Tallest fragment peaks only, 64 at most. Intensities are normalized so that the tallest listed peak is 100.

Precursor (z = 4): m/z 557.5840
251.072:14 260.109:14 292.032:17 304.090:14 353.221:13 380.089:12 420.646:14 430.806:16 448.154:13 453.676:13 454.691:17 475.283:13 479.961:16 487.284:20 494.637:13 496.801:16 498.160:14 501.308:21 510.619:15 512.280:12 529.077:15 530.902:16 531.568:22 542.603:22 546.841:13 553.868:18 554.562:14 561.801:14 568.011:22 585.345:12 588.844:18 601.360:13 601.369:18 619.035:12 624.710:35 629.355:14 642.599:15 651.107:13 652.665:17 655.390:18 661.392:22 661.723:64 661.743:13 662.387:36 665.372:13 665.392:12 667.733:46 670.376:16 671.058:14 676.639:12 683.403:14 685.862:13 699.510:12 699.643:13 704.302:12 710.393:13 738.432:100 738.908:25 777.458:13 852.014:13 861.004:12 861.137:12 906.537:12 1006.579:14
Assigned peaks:
- 561.80: y10 2+
- 738.43: y13 2+
- 568.01: y15 3+
- 624.71: y17 3+
Suggested sequence: NIQAVLLPKKTESHHKAKGK
Certainty: about even, 60%

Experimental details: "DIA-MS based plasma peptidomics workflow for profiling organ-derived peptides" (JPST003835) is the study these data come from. The sample was taken from Mus musculus. Recorded for this sample: material: liver; extract: endogenous peptide extract. Protease digestion: not performed. Analysis was carried out on timsTOF HT.